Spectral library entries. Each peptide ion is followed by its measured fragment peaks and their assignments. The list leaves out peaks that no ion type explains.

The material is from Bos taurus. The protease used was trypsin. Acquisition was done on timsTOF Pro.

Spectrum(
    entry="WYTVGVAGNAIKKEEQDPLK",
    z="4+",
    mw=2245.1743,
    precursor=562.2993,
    peak_list=[(322.1562,20,"a2"),(350.1491,9,"b2"),(357.2500,16,"y3"),(421.2108,4,"YTVG internal"),(557.7953,3,"prec-H2O⁴⁺"),(589.2770,3,"b5-H2O"),(599.3270,6,"y17³⁺"),(614.3481,3,"y10²⁺"),(649.8650,5,"y11²⁺"),(858.4241,6,"y7"),(898.4984,5,"y17²⁺"),(986.5053,9,"y8"),(1395.7416,5,"y12-NH3"),(1412.7721,12,"y12"),(1469.7914,47,"y13"),(1522.8099,10,"y14-H2O"),(1540.8353,83,"y14"),(1639.9038,13,"y15"),(1696.9246,100,"y16"),(1795.9874,18,"y17"),(1897.0328,14,"y18"),(2042.0970,8,"y19-H2O"),(2060.1001,7,"y19")]
)
How sure: 0.99